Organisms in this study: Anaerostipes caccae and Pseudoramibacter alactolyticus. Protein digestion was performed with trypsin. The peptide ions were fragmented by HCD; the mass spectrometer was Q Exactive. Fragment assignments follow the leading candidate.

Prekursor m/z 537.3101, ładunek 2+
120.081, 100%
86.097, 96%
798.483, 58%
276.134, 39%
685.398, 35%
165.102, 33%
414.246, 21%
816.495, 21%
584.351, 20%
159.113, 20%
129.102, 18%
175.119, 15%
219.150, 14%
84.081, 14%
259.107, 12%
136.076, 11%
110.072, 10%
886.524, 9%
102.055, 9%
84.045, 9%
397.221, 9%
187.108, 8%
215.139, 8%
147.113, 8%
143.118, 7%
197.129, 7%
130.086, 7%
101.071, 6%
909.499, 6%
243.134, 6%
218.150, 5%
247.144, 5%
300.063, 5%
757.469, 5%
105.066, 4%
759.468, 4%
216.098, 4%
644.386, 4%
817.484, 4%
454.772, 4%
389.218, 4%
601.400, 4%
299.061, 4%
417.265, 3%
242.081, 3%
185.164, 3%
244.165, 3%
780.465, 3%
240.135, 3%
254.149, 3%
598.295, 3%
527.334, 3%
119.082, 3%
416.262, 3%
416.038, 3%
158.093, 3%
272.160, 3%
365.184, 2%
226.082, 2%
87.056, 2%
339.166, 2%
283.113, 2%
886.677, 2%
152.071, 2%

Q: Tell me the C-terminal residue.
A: R, arginine.

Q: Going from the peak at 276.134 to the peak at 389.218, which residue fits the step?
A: They sit 113.084 apart, and that matches leucine or isoleucine (L/I) (residue mass 113.084).

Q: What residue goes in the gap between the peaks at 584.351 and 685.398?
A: Difference 101.047, in line with threonine (T) (residue mass 101.048).

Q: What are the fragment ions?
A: {"y1 +R": 175.119, "y4 +PAA": 414.246, "y5 +I": 527.334, "y6 +G": 584.351, "y7 +T": 685.398, "y8 +L": 798.483, "b2 +FQ": 276.134, "b3 +L": 389.218, "y1-NH3": 158.093, "y4-NH3": 397.221, "y8-H2O": 780.465, "y9-H2O++": 454.772, "b2-NH3": 259.107, "internal-LT-H2O": 197.129, "internal-LT": 215.139, "internal-PAA": 240.135, "internal-LTG-H2O": 254.149, "internal-LTG": 272.160, "imm(Q-NH3)": 84.045, "imm(L/I)": 86.097, "imm(Q)": 101.071, "imm(F)": 120.081}

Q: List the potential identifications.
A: FQLTGIPAAR
Posterior probability: 0.99
Competing matches: -